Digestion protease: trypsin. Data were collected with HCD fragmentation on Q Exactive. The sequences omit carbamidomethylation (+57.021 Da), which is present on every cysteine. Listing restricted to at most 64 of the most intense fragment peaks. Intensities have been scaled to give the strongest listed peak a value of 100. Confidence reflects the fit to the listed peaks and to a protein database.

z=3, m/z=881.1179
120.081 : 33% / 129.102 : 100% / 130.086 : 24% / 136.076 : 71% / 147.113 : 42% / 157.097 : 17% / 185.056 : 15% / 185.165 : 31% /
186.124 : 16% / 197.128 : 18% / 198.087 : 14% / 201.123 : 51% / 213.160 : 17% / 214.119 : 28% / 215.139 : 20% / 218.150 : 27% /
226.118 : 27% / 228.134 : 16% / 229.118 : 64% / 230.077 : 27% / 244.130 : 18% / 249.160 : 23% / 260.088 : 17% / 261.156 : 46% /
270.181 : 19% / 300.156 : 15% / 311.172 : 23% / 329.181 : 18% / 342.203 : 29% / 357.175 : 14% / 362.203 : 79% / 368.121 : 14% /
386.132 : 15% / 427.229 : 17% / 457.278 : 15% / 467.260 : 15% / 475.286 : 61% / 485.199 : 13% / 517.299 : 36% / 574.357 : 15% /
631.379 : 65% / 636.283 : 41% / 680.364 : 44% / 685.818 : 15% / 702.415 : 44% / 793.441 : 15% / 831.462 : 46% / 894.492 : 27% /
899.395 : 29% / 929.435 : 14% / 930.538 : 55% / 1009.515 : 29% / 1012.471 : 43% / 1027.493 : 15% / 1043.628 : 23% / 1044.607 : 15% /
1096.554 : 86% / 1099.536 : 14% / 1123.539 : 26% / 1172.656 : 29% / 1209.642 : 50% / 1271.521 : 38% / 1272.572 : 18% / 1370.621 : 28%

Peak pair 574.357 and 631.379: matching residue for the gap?
The step is 57.022; glycine (G) has residue mass 57.021 and matches it.

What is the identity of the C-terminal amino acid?
Lysine, i.e. K.

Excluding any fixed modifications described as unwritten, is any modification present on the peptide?
Yes: oxidation on M8.

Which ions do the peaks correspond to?
147.11 y1 +K, 261.16 y2 +N, 362.20 y3 +T, 475.29 y4 +I, 574.36 y5 +V, 631.38 y6 +G, 702.42 y7 +A, 831.46 y8 +E, 1172.66 y11 +ELV, 229.12 b2 +DL, 899.40 b8, 1012.47 b9 +I, 636.28 b12 2+ +SDG, 1370.62 b13 +V, 685.82 b13 2+, 129.10 y1-H2O, 130.09 y1-NH3, 244.13 y2-NH3, 457.28 y4-H2O, 201.12 a2, 157.10 internal GV, 185.17 internal LV-CO, 197.13 internal IT-H2O, 213.16 internal LV, 215.14 internal IT, 228.13 internal AGV, 260.09 internal SDG, 270.18 internal GVI, 300.16 internal VEA, 311.17 internal ITN-H2O, 329.18 internal ITN, 342.20 internal VEL, 357.18 internal VEAG

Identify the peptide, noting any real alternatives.
DLGIHSEM[Oxidation]ISDGVVELVEAGVITNK
Assignment confidence: 98%

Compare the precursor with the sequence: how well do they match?
The m/z calculates to 881.1178, so the error is +0.1 ppm.

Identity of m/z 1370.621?
The identity of the m/z 1370.621 peak is b13: the first 13 residues (DLGIHSEMISDGV), charge 1+.